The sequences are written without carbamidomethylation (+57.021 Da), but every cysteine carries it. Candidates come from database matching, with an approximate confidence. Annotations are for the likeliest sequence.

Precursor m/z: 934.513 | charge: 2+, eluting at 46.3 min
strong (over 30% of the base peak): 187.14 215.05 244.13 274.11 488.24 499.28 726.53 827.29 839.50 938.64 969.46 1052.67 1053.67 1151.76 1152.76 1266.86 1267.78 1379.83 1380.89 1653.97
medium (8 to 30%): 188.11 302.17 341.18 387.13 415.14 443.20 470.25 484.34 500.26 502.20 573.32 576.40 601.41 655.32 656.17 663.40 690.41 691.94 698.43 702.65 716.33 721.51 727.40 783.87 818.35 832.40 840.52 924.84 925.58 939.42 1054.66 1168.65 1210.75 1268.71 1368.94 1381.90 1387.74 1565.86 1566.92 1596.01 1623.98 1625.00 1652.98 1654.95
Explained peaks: 244.13 [y(2) +PK] | 499.28 [y(5) +PSA] | 655.32 [y(6) +R] | 726.53 [y(7) +A] | 839.50 [y(8) +I] | 938.64 [y(9) +V] | 1053.67 [y(10) +N(deam)] | 1152.76 [y(11) +V] | 1267.78 [y(12) +D] | 1380.89 [y(13) +I] | 1566.92 [y(15) +GE] | 1653.97 [y(16) +S] | 215.05 [b(2) +TI] | 302.17 [b(3) +S] | 488.24 [b(5) +GE] | 601.41 [b(6) +I] | 716.33 [b(7) +D] | 1625.00 [b(16)] | 341.18 [b(4)-H2O] | 470.25 [b(5)-H2O] | 698.43 [b(7)-H2O] | 187.14 [a(2)] | 274.11 [a(3)] | 573.32 [a(6)] | 925.58 [prec-H2O++] | 500.26 [y(5) 13C] | 727.40 [y(7) 13C] | 840.52 [y(8) 13C] | 1054.66 [y(10) 13C] | 1268.71 [y(12) 13C] | 1381.90 [y(13) 13C] | 1654.95 [y(16) 13C]
ID: TISGEIDVN(deam)VIARPSAPK - moderate, 65%; TISGEIDVNVIARPSAPK isolated at M+1 - very weak, 20%

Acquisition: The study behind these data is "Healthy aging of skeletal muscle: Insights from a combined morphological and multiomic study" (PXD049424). Sample species: Homo sapiens. The sample: material: skeletal muscle biopsy; clinical group: healthy (no neuromuscular disorder); extract: whole tissue protein lysate, tryptic digest. Enzyme used for proteolysis: trypsin. Instrument = Orbitrap Fusion Lumos; fragmentation = HCD. Low-resolution MS/MS; allow 0.5 m/z on fragment masses.